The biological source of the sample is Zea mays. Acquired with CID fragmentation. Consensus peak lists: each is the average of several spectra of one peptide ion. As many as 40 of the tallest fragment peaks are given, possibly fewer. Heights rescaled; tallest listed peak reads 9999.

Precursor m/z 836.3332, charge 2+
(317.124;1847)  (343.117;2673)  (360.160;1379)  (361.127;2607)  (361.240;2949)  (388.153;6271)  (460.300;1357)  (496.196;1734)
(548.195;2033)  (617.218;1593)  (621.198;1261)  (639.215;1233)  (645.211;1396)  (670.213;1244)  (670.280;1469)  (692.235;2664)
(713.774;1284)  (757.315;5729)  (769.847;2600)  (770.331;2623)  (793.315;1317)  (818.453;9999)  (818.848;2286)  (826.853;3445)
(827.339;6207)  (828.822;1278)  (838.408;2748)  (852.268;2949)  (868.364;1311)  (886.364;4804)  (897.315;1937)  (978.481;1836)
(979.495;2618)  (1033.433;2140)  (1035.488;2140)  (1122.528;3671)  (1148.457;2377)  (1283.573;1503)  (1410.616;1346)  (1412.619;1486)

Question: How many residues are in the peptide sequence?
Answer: 14 amino acid residues.

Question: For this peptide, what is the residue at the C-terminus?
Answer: K = lysine.

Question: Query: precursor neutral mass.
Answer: 1670.652 Da, found by subtracting 1.00728 from the m/z and multiplying the difference by 2.

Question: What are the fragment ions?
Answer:
827.339 precursor-H2O++
757.315 y6
886.364 y7
343.117 b4-H2O
361.127 b4
1148.457 y9
1033.433 y8
897.315 b8-H2O
670.280 y5
868.364 y7-H2O
713.774 y11++
621.198 b6-H2O
639.215 b6

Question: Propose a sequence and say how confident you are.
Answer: SGTDYDFESC(cam)EPHK (99%)

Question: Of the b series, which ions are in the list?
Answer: b4 and b6.